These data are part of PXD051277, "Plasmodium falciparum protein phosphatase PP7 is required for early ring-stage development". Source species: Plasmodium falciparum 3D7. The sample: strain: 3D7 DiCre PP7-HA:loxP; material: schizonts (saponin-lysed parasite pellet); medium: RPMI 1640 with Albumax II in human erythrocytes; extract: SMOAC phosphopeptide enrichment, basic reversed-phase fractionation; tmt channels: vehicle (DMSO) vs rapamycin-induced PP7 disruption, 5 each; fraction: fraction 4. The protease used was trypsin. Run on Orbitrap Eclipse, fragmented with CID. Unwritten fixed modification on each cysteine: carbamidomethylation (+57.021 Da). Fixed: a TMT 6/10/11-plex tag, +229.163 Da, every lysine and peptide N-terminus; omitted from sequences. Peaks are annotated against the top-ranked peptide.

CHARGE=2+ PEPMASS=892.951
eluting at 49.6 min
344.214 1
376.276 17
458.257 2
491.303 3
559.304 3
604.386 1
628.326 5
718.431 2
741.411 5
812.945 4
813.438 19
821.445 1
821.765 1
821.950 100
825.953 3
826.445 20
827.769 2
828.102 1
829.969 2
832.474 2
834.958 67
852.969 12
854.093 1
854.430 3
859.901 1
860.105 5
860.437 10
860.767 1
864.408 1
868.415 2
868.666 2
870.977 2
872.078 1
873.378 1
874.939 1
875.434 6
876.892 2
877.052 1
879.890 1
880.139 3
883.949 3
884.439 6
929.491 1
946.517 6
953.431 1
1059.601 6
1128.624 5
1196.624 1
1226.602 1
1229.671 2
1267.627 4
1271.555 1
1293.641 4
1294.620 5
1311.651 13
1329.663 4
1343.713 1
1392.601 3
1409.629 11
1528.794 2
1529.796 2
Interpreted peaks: 376.276: y1; 1311.651: b10-H3PO4; 1409.629: b10; 946.517: y6; 1059.601: y7; 884.439: precursor-NH3²⁺; 741.411: b5-H3PO4; 628.326: b4-H3PO4; 1128.624: y8-H3PO4; 491.303: y2; 883.949: precursor-H2O²⁺; 559.304: b3; 1392.601: b10-NH3; 458.257: b2; 718.431: y4; 832.474: y5; 1229.671: y9-H3PO4; 1196.624: b9-H3PO4; 1343.713: y10-H3PO4; 604.386: y3; 953.431: b6; 344.214: b1; 1226.602: y8; 929.491: y6-NH3
Leading candidate: NNTS(ph)INNNIDK (near certain)
Mods: phosphorylation on S4 | Calculated mass: 1783.8871 Da | Share of listed intensity explained: 26% | Bonds covered: 10 of 10 | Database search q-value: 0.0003 | Order not shown by the fragments: none